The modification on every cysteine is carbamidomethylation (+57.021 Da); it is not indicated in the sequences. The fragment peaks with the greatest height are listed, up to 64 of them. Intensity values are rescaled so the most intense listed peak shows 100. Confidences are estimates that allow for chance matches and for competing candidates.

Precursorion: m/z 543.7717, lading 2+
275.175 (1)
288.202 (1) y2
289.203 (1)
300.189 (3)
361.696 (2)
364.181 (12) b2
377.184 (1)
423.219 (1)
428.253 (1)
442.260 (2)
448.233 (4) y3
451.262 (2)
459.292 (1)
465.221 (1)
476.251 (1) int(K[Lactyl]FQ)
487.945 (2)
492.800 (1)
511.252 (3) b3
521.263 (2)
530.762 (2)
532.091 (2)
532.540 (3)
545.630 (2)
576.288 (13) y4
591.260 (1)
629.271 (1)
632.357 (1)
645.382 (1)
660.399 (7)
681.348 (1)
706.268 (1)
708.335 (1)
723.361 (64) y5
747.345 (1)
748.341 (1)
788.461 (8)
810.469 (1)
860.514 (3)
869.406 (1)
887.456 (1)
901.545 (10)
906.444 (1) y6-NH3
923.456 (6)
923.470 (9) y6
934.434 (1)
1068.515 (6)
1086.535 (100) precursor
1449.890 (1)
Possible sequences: {"YK[Lactyl]FQCLR": "90%"}
Modified residues: lactylation on K2
Monoisotopic mass: 1085.5328 Da
Explained intensity: 71%
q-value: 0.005
Source protein: Acyl-coenzyme A synthetase ACSM5, mitochondrial (Acsm5, Q8BGA8)
Residues: 334-340
Neutral mass: 1085.529 Da
Stretches of unproven order: L6-R7

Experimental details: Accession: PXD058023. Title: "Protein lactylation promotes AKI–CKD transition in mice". The specimen is from Mus musculus. Conditions of this sample: material: kidney. Cleavage enzyme: trypsin. Instrument = timsTOF Pro. Fragments with a clear isotope pattern were recalculated as singly charged ions.